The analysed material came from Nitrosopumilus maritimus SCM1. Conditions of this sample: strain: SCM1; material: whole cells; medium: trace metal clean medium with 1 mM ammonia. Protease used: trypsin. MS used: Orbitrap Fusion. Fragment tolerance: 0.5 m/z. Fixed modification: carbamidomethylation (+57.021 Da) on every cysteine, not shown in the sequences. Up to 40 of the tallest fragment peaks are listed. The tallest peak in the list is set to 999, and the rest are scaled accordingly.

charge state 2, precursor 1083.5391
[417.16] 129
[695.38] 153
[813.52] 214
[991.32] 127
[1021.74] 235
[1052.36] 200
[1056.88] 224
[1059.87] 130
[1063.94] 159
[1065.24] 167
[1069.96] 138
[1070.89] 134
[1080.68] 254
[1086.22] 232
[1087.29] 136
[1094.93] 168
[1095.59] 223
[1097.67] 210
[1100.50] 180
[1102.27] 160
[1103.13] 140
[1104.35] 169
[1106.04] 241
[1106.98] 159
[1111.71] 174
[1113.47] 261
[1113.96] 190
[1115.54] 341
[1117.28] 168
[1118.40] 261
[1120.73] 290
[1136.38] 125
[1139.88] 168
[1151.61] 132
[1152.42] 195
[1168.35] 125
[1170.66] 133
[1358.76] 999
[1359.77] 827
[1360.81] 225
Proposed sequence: ETGFMEIPVDSFPILEDVK (60%)
Measured neutral mass: 2165.064 Da
Assigned peaks: b4-H2O at 417.16, b6 at 695.38, y7 at 813.52, y12 at 1358.76, y12 isotope at 1359.77